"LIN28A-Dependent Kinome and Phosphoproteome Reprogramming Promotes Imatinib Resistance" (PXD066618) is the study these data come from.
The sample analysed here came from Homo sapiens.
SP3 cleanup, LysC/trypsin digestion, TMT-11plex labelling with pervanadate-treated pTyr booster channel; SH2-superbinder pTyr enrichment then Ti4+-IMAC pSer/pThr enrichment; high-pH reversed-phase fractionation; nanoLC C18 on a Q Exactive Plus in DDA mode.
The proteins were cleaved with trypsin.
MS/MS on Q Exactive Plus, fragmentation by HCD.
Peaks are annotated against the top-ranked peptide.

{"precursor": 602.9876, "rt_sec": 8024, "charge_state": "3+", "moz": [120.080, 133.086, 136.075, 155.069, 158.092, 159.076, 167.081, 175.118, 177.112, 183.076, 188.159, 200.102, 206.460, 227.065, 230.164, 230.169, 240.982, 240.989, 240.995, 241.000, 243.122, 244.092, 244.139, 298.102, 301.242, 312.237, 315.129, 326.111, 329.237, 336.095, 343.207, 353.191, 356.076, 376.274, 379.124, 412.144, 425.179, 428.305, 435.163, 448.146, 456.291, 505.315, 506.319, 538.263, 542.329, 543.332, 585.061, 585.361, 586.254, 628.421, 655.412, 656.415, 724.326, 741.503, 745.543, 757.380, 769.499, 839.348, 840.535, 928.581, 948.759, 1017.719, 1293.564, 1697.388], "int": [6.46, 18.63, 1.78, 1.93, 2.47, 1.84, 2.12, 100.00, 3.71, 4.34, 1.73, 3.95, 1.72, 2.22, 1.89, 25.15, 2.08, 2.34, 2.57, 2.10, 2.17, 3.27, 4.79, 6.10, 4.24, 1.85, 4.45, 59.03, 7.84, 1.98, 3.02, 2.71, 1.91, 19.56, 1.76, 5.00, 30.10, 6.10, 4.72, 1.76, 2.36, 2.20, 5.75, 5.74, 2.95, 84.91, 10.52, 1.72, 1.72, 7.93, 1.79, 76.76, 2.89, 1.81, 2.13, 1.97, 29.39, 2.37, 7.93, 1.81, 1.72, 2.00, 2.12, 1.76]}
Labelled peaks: [(158.092, "y1-NH3"), (175.118, "y1"), (200.102, "AQ internal"), (230.169, "intact tag"), (244.092, "QD internal"), (301.242, "a1"), (315.129, "AQD internal"), (326.111, "y2"), (329.237, "b1"), (425.179, "y3"), (428.305, "b2"), (538.263, "y4"), (543.332, "b3"), (628.421, "a4"), (656.415, "b4"), (724.326, "y6"), (741.503, "a5"), (769.499, "b5"), (839.348, "y7"), (840.535, "b6")]
Plausible peptides:
* (tmt)-VVDLLAQDADIVC(triox)R	0.90
Mods: a TMT 6/10/11-plex tag on the N-terminus and trioxidation on C13
Molecular formula: C73[13C]4H132N19[15N]O27S
Theoretical neutral mass: 1805.9396 Da
Error: +0.8 ppm
Backbone bonds with an ion: 12 of 13
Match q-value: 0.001
Species: Homo sapiens
Precursor neutral mass: 1805.941 Da